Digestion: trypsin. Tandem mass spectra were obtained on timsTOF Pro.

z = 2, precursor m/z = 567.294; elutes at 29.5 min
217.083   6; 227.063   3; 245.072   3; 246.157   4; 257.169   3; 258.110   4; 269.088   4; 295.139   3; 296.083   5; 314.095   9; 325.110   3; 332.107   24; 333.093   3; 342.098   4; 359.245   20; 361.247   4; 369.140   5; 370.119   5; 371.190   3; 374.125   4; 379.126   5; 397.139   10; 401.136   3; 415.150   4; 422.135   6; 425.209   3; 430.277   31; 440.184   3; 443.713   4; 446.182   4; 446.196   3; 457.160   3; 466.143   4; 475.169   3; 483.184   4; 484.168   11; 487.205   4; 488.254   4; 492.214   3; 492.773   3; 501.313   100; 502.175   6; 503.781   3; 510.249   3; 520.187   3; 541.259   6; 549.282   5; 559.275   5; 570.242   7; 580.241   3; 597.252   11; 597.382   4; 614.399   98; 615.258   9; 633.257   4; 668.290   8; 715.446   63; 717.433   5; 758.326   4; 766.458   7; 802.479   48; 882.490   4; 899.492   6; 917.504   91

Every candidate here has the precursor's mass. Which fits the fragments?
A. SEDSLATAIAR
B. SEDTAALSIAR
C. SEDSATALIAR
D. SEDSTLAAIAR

Select D (SEDSTLAAIAR). Matching b and y ions: 8 for A, 6 for B, 7 for C and 11 for D.

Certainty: 0.99
Peak identities:
| m/z | ion |
|---|---|
| 217.083 | b2 |
| 246.157 | y2 |
| 314.095 | b3-H2O |
| 332.107 | b3 |
| 359.245 | y3 |
| 401.136 | b4-H2O |
| 430.277 | y4 |
| 501.313 | y5 |
| 502.175 | b5-H2O |
| 520.187 | b5 |
| 614.399 | y6 |
| 615.258 | b6-H2O |
| 715.446 | y7 |
| 802.479 | y8 |
| 899.492 | y9-H2O |
| 917.504 | y9 |